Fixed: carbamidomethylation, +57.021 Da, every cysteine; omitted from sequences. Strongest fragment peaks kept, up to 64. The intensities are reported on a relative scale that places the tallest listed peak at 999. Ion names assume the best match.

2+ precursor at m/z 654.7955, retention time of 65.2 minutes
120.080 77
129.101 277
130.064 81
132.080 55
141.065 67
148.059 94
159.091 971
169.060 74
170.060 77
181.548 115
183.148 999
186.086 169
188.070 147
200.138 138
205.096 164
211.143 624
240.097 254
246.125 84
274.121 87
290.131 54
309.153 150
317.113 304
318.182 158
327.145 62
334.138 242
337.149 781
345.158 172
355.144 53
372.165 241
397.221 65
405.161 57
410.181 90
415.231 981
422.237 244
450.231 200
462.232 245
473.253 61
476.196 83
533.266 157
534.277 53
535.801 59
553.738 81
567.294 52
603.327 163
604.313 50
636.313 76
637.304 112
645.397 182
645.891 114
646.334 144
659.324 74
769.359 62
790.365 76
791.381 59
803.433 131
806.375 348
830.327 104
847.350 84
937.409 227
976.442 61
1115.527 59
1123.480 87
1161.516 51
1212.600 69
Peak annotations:
- 148.059: y1+ +E
- 334.138: y2+ +W
- 462.232: y3+ +K
- 533.266: y4+ +A
- 806.375: y6+ +CL
- 937.409: y7+ +M
- 1123.480: y8+ +W
- 186.086: b2+ +AN
- 372.165: b3+ +W
- 847.350: b7+
- 1161.516: b9+ +KW
- 553.738: y8-NH3++
- 169.060: b2-NH3+
- 355.144: b3-NH3+
- 830.327: b7-NH3+
- 345.158: internal-CLA
- 405.161: internal-MCL
- 473.253: internal-CLAK
- 476.196: internal-MCLA
- 159.091: imm(W)
Putative peptide: ANWMCLAKWE (99%)
Modified residues: only the fixed ones
Theoretical neutral mass: 1307.5791 Da
Intensity explained: 31%
From protein: Lysozyme C (LYZ, P61626)
Position in protein: 44-53
Species: Homo sapiens
Measured neutral mass: 1307.576 Da

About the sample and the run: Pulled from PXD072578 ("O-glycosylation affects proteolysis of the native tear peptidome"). Material from Homo sapiens was analysed. Sample conditions: material: tear fluid; extract: endogenous peptides (10 kDa filtrate). Measurement was carried out with no protease digestion. The spectra come from Orbitrap Eclipse, and fragmentation was by HCD.